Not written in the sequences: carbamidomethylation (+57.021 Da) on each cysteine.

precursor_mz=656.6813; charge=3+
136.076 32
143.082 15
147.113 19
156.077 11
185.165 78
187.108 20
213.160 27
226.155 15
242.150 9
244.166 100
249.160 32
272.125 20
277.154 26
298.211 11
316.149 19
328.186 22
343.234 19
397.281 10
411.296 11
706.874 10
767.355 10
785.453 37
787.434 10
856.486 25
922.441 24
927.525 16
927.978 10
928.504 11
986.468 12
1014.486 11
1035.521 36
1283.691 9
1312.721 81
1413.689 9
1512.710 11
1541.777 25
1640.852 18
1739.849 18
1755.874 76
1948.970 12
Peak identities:
147.113: y1
244.166: y2
343.234: y3
1283.691: y12
706.874: y13++
1541.777: y14
1640.852: y15
1755.874: y16
927.978: y17++
213.160: b2
328.186: b3
226.155: y2-H2O
185.165: a2
Ranking:
1. IVDVEEGNEGNKELVVPK 0.99
Mods: none; Chemical formula: C85H142N22O31; Calculated mass: 1967.0211 Da; Error: +0.5 ppm; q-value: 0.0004; Measured neutral mass: 1967.022 Da; Order not fixed by the main ion series: G7-V15

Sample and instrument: Material from Nematostella vectensis was analysed. enzyme=trypsin. Analysis was carried out on Q Exactive. Where isotope peaks gave a fragment's charge, it was converted to its singly charged m/z.